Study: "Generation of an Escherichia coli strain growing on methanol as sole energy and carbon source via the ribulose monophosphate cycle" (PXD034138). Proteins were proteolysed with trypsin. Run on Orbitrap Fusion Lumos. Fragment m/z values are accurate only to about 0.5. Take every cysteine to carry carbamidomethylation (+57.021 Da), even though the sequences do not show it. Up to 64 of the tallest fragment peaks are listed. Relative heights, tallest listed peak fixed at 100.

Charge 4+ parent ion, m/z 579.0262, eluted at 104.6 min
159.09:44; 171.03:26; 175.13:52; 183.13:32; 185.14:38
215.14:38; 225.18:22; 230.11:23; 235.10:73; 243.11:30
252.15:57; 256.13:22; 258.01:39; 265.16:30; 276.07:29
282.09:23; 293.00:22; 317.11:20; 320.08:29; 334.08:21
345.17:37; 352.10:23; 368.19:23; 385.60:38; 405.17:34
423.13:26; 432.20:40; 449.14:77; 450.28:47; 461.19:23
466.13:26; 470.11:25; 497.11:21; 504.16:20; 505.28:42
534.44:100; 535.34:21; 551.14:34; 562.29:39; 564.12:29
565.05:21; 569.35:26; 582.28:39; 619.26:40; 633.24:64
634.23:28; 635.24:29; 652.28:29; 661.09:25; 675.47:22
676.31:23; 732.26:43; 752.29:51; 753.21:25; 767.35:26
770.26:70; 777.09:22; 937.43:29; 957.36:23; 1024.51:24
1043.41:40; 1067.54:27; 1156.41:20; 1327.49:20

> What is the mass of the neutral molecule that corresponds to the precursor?
Neutral mass: 2312.076 Da; formula: (m/z − 1.00728) × 4.

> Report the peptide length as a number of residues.
A total of 19 residues.

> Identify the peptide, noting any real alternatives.
NHENSLGIYELSWHQAMQR
Confidence: almost certain, 99%

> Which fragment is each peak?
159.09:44 immonium W; 171.03:26 unassigned; 175.13:52 y1; 183.13:32 unassigned; 185.14:38 unassigned
215.14:38 unassigned; 225.18:22 unassigned; 230.11:23 unassigned; 235.10:73 b2-NH3; 243.11:30 unassigned
252.15:57 b2; 256.13:22 unassigned; 258.01:39 unassigned; 265.16:30 unassigned; 276.07:29 unassigned
282.09:23 unassigned; 293.00:22 unassigned; 317.11:20 y5^2; 320.08:29 unassigned; 334.08:21 unassigned
345.17:37 unassigned; 352.10:23 unassigned; 368.19:23 unassigned; 385.60:38 unassigned; 405.17:34 unassigned
423.13:26 unassigned; 432.20:40 unassigned; 449.14:77 unassigned; 450.28:47 unassigned; 461.19:23 unassigned
466.13:26 unassigned; 470.11:25 unassigned; 497.11:21 unassigned; 504.16:20 unassigned; 505.28:42 y4
534.44:100 unassigned; 535.34:21 unassigned; 551.14:34 unassigned; 562.29:39 unassigned; 564.12:29 b5-H2O
565.05:21 unassigned; 569.35:26 unassigned; 582.28:39 b5; 619.26:40 unassigned; 633.24:64 y5
634.23:28 y5 iso1; 635.24:29 unassigned; 652.28:29 unassigned; 661.09:25 unassigned; 675.47:22 unassigned
676.31:23 unassigned; 732.26:43 unassigned; 752.29:51 b7; 753.21:25 b7 iso1; 767.35:26 unassigned
770.26:70 y6; 777.09:22 unassigned; 937.43:29 unassigned; 957.36:23 unassigned; 1024.51:24 unassigned
1043.41:40 y8; 1067.54:27 unassigned; 1156.41:20 y9; 1327.49:20 unassigned

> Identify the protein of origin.
D-2-hydroxyglutarate dehydrogenase (ydiJ, P77748), residues 963 to 981.

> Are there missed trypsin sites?
Zero.

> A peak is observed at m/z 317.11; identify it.
The signal at m/z 317.11 corresponds to y5^2, namely the last 5 residues (QAMQR), charge 2+.